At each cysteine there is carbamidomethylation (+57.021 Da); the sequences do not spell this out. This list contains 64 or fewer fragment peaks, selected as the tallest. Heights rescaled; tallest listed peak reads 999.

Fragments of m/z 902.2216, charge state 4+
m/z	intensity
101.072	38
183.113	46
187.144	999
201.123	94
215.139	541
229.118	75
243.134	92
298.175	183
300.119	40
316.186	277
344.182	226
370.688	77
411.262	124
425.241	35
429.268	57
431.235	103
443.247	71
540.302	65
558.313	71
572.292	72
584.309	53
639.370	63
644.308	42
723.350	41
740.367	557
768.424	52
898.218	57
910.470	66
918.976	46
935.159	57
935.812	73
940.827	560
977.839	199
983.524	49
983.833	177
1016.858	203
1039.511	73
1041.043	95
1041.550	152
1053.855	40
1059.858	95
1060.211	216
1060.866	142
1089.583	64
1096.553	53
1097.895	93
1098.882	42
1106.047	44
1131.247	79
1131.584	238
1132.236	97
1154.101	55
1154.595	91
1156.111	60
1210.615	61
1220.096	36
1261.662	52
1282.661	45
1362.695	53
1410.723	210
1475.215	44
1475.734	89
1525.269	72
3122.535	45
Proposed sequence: TITLEVEPSDTIENVKAK[+114.0429]IQDKEGIPPDQQR
Estimated probability: 0.80
Other possibilities: TITLEVEPSDTIENVKAKIQDK[+114.0429]EGIPPDQQR, probability 0.15
What each peak is (top candidate):
ion	m/z
a2	187.144
y24 3+	940.827
y6	740.367
b2	215.139
b3	316.186
y29 3+ isotope	1131.584
int(TLE)	344.182
y26 3+	1016.858
b3-H2O	298.175
y25 3+	983.833
b4-H2O	411.262
y3	431.235
y27 3+	1059.858
int(EV-CO)	201.123
int(LE)	243.134
y19 2+ isotope	1154.595
y29 3+	1131.247
y6 2+	370.688
int(EV)	229.118
y9	1039.511
b5	558.313
int(TLEV)	443.247
y8	910.470
b5-H2O	540.302
y18 2+	1089.583
b6-H2O	639.370
b4	429.268
y19 2+	1154.101
y10 2+	584.309
y15 2+	918.976
y6-NH3	723.350
int(PSD)	300.119
Q immonium	101.072

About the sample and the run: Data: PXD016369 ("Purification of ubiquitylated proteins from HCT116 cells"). Organism(s): Homo sapiens. The sample: strain: HCT116; material: cells; health: colon carcinoma; treatment: untreated; dose: 0 M; time: 0 min; extract: di-Gly peptide enrichment of TUBE-captured ubiquitylated proteins. Cleavage enzyme: trypsin. Recorded on Q Exactive.